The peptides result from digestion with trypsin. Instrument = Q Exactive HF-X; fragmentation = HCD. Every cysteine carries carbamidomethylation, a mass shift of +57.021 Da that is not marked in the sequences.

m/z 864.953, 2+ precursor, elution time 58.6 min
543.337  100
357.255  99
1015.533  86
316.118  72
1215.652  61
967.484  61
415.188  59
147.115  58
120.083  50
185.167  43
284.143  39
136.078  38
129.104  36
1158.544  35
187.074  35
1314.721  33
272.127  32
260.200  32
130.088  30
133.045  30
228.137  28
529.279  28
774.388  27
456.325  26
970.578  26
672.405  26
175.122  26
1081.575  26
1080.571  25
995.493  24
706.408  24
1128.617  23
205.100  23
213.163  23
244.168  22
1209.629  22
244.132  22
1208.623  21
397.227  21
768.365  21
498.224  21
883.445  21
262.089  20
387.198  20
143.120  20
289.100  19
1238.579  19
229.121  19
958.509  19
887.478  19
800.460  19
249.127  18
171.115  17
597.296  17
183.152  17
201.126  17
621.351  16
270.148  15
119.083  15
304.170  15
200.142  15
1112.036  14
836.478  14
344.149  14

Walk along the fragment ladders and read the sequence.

Precursor at m/z 864.953 and 2+, hence neutral mass 1727.891 Da.

We read the y series from the C-terminus, starting from water plus a proton (19.018):
y1 147.115: +128.097 = K
y2 244.168: +97.053 = P
y ion 774.388: +530.220 = unidentified residues
y ion 887.478: +113.090 = L/I
y ion 958.509: +71.031 = A
y ion 1015.533: +57.024 = G
y ion 1128.617: +113.084 = L/I
y ion 1215.652: +87.035 = S
y ion 1314.721: +99.069 = V
Delta (MH+ - last y): 414.18 = unidentified residues

Here is the b series, read from the N-terminus and starting from a proton (1.007):
b ion 187.074: +186.067 = perhaps W, or A + D, or E + G (order unknown)
b ion 316.118: +129.044 = E
b ion 415.188: +99.070 = V

That gives {186.067}EVVSLGAL{530.220}PK; these steps do not settle the rest. L = Leu or Ile.

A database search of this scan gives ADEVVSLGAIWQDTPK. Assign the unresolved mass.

- AD: calculated 186.064, observed 186.067
- WQDT: calculated 530.213, observed 530.220
Whole peptide: calculated 1727.873 Da, measured 1727.891.

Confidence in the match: secure
Peak labels:
- 1015.533: y9+
- 316.118: b3+
- 1215.652: y11+
- 415.188: b4+
- 147.115: y1+
- 129.104: y1-H2O+
- 187.074: b2+
- 1314.721: y12+
- 130.088: y1-NH3+
- 774.388: y6+
- 1128.617: y10+
- 244.168: y2+
- 958.509: y8+
- 887.478: y7+
- 344.149: internal DEV